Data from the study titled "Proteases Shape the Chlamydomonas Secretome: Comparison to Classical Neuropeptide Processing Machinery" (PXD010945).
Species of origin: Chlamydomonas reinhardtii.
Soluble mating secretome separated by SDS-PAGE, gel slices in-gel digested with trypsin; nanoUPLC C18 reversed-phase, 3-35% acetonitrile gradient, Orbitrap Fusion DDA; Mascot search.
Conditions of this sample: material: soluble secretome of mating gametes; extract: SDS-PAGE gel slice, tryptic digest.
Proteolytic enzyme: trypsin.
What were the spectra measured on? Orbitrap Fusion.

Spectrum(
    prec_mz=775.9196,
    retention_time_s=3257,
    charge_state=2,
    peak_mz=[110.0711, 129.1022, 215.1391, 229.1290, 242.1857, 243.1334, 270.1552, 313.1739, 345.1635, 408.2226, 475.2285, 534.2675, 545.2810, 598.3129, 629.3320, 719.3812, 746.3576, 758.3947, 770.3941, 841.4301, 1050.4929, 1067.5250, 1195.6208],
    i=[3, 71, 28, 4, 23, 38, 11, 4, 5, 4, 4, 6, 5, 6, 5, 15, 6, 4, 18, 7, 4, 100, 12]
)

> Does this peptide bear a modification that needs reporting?
None to report.

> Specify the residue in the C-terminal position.
Lysine (K)

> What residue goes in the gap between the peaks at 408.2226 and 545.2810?
The spacing of 137.0584 matches histidine (H), whose residue mass is 137.0589.

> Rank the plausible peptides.
1. EIIKPEAPQHNFK	0.99

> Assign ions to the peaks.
{"H immonium": 110.07, "y1-H2O": 129.10, "a2": 215.14, "int IK": 242.19, "b2": 243.13, "y3": 408.22, "y9^2+": 534.27, "y4": 545.28, "y10^2+": 598.31, "b11^2+": 629.33, "y6": 770.39, "y7": 841.43, "y9-NH3": 1050.49, "y9": 1067.53, "y10": 1195.62}

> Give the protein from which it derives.
CBS domain-containing protein (CHLRE_12g528000v5, A8J5B8), residues 367 to 379 (other genes whose proteins hold it: 1).